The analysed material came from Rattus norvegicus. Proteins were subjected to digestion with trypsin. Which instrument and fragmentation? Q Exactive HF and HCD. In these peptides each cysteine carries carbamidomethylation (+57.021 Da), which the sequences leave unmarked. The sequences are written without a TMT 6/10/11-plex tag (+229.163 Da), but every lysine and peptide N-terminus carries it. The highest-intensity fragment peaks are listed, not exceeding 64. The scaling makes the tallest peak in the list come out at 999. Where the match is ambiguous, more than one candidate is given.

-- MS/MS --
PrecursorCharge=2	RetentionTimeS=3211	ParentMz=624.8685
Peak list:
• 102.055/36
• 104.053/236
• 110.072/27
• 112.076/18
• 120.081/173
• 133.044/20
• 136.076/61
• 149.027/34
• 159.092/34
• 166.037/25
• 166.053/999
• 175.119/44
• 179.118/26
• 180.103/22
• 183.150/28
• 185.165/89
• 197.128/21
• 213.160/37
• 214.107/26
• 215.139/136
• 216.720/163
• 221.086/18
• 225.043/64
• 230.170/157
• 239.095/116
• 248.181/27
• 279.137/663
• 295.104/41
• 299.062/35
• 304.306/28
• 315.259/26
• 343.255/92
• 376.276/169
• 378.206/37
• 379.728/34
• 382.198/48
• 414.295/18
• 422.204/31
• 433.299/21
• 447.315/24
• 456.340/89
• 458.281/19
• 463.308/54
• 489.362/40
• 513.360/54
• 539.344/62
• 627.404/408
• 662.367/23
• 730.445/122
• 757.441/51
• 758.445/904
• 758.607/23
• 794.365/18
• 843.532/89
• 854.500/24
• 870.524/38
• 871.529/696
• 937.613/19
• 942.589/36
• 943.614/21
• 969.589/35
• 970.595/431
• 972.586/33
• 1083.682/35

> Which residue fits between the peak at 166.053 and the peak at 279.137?
The gap comes to 113.084. The residue that fits is leucine or isoleucine (L/I), residue mass 113.084.

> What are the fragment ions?
102.055 y(1)-CH4SO; 104.053 M immonium; 166.053 y(1); 185.165 internal IV-CO; 213.160 internal IV; 215.139 y(2)-CH4SO; 230.170 intact tag; 279.137 y(2); 315.259 a(1); 343.255 b(1); 378.206 y(3); 456.340 b(2); 513.360 b(3); 627.404 b(4); 730.445 a(5); 758.445 b(5); 843.532 a(6); 854.500 b(6)-NH3; 871.529 b(6); 970.595 b(7); 1083.682 b(8)

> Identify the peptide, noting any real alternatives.
LLGNMIVIM[Oxidation] - 0.99

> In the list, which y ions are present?
y1, y2 and y3.

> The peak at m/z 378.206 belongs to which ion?
The peak at m/z 378.206 is assigned to y(3), which represents the last 3 residues (VIM), charge 1+.